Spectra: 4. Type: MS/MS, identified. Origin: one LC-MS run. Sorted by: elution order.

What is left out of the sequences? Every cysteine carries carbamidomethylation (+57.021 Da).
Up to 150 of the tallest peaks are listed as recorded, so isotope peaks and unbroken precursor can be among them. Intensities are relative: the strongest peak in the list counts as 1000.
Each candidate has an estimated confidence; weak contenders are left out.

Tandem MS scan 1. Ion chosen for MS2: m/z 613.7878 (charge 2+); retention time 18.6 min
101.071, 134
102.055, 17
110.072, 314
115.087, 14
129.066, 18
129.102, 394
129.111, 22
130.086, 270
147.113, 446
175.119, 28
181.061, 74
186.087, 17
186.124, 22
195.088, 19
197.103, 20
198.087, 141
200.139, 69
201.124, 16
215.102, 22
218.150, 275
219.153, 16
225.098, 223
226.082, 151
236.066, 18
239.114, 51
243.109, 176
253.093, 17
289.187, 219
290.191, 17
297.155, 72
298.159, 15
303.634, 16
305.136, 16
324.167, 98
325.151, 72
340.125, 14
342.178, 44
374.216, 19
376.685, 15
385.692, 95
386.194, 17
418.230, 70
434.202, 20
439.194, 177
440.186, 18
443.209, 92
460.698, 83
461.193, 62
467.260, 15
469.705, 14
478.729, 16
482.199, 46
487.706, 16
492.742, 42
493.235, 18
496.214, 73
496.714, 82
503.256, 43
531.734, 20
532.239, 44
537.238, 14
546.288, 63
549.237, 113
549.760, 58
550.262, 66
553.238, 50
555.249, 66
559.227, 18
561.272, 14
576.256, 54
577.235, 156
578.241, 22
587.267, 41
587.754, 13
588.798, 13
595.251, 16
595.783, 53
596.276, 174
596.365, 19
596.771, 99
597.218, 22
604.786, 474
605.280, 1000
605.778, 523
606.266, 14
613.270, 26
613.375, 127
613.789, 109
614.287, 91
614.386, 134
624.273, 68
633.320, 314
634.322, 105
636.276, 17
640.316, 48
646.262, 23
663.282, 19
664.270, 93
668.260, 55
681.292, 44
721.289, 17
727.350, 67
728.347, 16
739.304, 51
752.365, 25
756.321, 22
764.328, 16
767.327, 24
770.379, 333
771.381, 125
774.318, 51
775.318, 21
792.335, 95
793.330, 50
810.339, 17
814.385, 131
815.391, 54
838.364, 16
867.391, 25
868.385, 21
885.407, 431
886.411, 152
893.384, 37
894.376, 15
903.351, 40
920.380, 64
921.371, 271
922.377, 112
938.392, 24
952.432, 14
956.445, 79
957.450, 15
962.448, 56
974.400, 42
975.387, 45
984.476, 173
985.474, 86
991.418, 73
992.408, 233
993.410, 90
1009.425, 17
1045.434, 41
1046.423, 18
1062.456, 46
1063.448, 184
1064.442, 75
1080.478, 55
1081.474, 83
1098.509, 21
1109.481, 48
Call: QNVDHSQEAAK - 99%
Modifications: none
Precursor mass error: -6.3 ppm
From protein: Sulfhydryl oxidase 1 (QSOX1, O00391)
Species: Homo sapiens
Peak annotations: 147.113 y1, 218.150 y2, 289.187 y3, 418.230 y4, 546.288 y5, 633.320 y6, 770.379 y7, 385.692 y7++, 885.407 y8, 443.209 y8++, 984.476 y9, 492.742 y9++, 1098.509 y10, 549.760 y10++, 243.109 b2, 342.178 b3, 681.292 b6, 938.392 b8, 469.705 b8++, 1009.425 b9, 1080.478 b10, 129.102 y1-H2O, 130.086 y1-NH3, 200.139 y2-H2O, 201.124 y2-NH3, 752.365 y7-H2O, 376.685 y7-H2O++, 867.391 y8-H2O, 434.202 y8-H2O++, 225.098 b2-H2O, 226.082 b2-NH3, 324.167 b3-H2O, 325.151 b3-NH3, 439.194 b4-H2O, 576.256 b5-H2O, 577.235 b5-NH3, 663.282 b6-H2O, 664.270 b6-NH3, 792.335 b7-NH3, 920.380 b8-H2O, 921.371 b8-NH3, 460.698 b8-H2O++, 461.193 b8-NH3++, 991.418 b9-H2O, 992.408 b9-NH3, 496.214 b9-H2O++, 1062.456 b10-H2O, 1063.448 b10-NH3, 531.734 b10-H2O++, 101.071 a1, 604.786 precursor-H2O++, 605.280 precursor-NH3++, 613.789 precursor++, 215.102 internal-VD, 253.093 internal-DH, 340.125 internal-DHS, 482.199 internal-HSQE, 102.055 E immonium, 110.072 H immonium, 219.153 y2 isotope, 290.191 y3 isotope, 386.194 y7++ isotope, 496.714 b9-H2O++ isotope, 550.262 y10++ isotope, 578.241 b5-NH3 isotope, 605.778 precursor-NH3++ isotope, 614.287 precursor++ isotope, 634.322 y6 isotope, 771.381 y7 isotope, 886.411 y8 isotope, 922.377 b8-NH3 isotope, 985.474 y9 isotope, 993.410 b9-NH3 isotope, 1064.442 b10-NH3 isotope

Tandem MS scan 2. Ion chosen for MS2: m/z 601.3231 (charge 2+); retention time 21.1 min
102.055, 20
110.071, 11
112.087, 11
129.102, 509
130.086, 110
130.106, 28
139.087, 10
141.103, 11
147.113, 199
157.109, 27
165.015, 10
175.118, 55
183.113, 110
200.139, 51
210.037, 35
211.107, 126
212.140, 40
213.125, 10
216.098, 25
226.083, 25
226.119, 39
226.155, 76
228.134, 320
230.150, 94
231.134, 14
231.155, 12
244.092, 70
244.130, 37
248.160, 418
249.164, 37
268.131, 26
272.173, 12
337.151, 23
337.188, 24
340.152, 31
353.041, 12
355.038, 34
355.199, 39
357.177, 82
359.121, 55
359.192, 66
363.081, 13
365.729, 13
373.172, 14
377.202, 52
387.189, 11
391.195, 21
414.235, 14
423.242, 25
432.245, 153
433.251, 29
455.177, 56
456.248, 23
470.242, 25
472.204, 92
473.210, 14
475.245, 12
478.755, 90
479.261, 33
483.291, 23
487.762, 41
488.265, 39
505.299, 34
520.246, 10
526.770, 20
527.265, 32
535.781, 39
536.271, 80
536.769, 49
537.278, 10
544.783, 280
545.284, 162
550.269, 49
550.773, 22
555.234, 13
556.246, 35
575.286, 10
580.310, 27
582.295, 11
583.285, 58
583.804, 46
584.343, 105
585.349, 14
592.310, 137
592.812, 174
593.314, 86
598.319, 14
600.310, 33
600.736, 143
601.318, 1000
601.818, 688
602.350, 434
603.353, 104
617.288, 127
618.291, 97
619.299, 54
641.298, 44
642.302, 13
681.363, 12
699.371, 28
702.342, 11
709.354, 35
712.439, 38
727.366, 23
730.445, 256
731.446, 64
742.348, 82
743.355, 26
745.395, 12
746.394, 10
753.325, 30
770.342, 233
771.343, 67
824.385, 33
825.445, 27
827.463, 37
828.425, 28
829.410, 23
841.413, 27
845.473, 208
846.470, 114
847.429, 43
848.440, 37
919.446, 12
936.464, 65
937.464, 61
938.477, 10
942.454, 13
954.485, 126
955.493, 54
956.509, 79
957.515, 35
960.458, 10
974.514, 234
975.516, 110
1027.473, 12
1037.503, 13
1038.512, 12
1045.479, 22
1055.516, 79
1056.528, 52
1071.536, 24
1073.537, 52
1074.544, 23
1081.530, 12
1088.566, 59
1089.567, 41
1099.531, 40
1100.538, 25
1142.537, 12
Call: LNEDKPKETK - 99%
Modifications: none
Precursor mass error: -2.8 ppm
From protein: Peptidyl-prolyl cis-trans isomerase FKBP3 (FKBP3, Q00688)
Species: Homo sapiens
Peak annotations: 147.113 y1, 248.160 y2, 377.202 y3, 505.299 y4, 730.445 y6, 365.729 y6++, 845.473 y7, 423.242 y7++, 974.514 y8, 487.762 y8++, 1088.566 y9, 544.783 y9++, 228.134 b2, 357.177 b3, 472.204 b4, 825.445 b7, 954.485 b8, 129.102 y1-H2O, 130.086 y1-NH3, 230.150 y2-H2O, 231.134 y2-NH3, 359.192 y3-H2O, 584.343 y5-H2O, 712.439 y6-H2O, 827.463 y7-H2O, 414.235 y7-H2O++, 956.509 y8-H2O, 478.755 y8-H2O++, 1071.536 y9-NH3, 535.781 y9-H2O++, 536.271 y9-NH3++, 211.107 b2-NH3, 340.152 b3-NH3, 455.177 b4-NH3, 200.139 a2, 592.812 precursor-NH3++, 216.098 internal-NE-CO, 226.083 internal-NE-H2O, 226.155 internal-KP, 244.092 internal-NE, 244.130 internal-DK, 337.188 internal-PKE-H2O, 355.199 internal-PKE, 359.121 internal-NED, 373.172 internal-EDK, 456.248 internal-PKET, 483.291 internal-KPKE, 102.055 E immonium, 130.106 y1-H2O isotope, 231.155 y2-H2O isotope, 249.164 y2 isotope, 473.210 b4 isotope, 479.261 y8-H2O++ isotope, 488.265 y8++ isotope, 536.769 y9-NH3++ isotope, 545.284 y9++ isotope, 585.349 y5-H2O isotope, 593.314 precursor-NH3++ isotope, 731.446 y6 isotope, 846.470 y7 isotope, 955.493 b8 isotope, 957.515 y8-H2O isotope, 975.516 y8 isotope, 1089.567 y9 isotope

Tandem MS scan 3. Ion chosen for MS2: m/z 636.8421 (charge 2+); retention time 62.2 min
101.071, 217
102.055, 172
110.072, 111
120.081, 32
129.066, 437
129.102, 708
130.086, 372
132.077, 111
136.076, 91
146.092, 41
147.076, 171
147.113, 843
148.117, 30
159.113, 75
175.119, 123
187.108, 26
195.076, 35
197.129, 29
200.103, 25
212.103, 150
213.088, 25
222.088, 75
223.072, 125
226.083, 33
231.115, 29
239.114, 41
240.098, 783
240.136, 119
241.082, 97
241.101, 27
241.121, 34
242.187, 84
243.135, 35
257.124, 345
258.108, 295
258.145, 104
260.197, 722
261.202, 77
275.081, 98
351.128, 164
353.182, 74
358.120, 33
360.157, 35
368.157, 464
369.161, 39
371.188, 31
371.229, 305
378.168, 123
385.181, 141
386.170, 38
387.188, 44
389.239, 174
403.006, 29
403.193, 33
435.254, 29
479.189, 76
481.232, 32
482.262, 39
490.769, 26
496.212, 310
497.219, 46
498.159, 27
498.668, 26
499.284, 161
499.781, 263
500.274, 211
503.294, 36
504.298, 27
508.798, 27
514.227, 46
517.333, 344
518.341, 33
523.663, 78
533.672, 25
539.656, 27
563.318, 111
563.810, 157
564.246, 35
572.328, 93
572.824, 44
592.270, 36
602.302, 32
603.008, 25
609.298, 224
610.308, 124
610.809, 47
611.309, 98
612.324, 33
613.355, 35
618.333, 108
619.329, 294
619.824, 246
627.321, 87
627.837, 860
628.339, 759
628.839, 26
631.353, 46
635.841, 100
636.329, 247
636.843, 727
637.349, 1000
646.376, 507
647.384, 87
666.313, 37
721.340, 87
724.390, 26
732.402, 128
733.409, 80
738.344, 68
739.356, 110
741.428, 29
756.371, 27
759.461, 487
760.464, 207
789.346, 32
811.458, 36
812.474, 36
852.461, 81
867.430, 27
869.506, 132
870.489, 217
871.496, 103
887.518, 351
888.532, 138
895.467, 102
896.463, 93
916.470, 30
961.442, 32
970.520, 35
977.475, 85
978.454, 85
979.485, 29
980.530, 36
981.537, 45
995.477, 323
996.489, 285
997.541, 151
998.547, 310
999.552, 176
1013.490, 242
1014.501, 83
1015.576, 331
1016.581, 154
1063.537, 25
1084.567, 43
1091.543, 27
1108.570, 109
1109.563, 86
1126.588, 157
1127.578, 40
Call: EQQQIEKEIK - 99%
Modifications: none
Precursor mass error: -1.9 ppm
From protein: Structural maintenance of chromosomes protein 1A (SMC1A, Q14683)
Species: Homo sapiens
Peak annotations: 147.113 y1, 260.197 y2, 389.239 y3, 517.333 y4, 646.376 y5, 759.461 y6, 887.518 y7, 1015.576 y8, 572.328 y9++, 258.108 b2, 386.170 b3, 514.227 b4, 1013.490 b8, 129.102 y1-H2O, 130.086 y1-NH3, 242.187 y2-H2O, 371.229 y3-H2O, 869.506 y7-H2O, 870.489 y7-NH3, 435.254 y7-H2O++, 998.547 y8-NH3, 499.284 y8-H2O++, 499.781 y8-NH3++, 563.318 y9-H2O++, 563.810 y9-NH3++, 240.098 b2-H2O, 241.082 b2-NH3, 368.157 b3-H2O, 496.212 b4-H2O, 609.298 b5-H2O, 738.344 b6-H2O, 995.477 b8-H2O, 1108.570 b9-H2O, 102.055 a1, 627.837 precursor-H2O++, 636.843 precursor++, 240.136 internal-EK-H2O, 243.135 internal-IE, 257.124 internal-QQ, 258.145 internal-EK, 385.181 internal-QQQ, 387.188 internal-EKE, 500.274 internal-IEKE, 101.071 Q immonium, 148.117 y1 isotope, 241.101 b2-H2O isotope, 261.202 y2 isotope, 369.161 b3-H2O isotope, 497.219 b4-H2O isotope, 518.341 y4 isotope, 572.824 y9++ isotope, 628.339 precursor-H2O++ isotope, 628.839 precursor-H2O++ 2nd isotope, 637.349 precursor++ isotope, 647.384 y5 isotope, 760.464 y6 isotope, 871.496 y7-NH3 isotope, 996.489 b8-H2O isotope, 999.552 y8-NH3 isotope, 1014.501 b8 isotope, 1016.581 y8 isotope, 1109.563 b9-H2O isotope

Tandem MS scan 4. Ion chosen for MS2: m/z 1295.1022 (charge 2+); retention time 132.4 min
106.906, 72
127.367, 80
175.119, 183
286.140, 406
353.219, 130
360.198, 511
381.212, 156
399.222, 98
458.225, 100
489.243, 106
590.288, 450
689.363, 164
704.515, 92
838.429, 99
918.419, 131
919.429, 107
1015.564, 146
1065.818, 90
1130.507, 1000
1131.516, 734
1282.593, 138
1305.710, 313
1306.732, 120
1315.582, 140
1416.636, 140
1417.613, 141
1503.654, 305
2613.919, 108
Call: EGVILTNESAASTGQPDNDVTEGQR selected as M+1 - 90%
Modifications: none
From protein: RNA cytosine C(5)-methyltransferase NSUN2 (NSUN2, Q08J23)
Species: Homo sapiens
Peak annotations: 175.119 y1, 360.198 y3, 489.243 y4, 590.288 y5, 689.363 y6, 918.419 y8, 1130.507 y10, 1315.582 y12, 1416.636 y13, 1503.654 y14, 286.140 b3, 399.222 b4, 381.212 b4-H2O, 838.429 b8-H2O, 458.225 internal-LTNE, 919.429 y8 isotope, 1131.516 y10 isotope

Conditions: Organism of origin: Homo sapiens. Sample details: material: cell line; strain: PEO4. Peptides were generated by digestion with trypsin. Fragmentation used: HCD.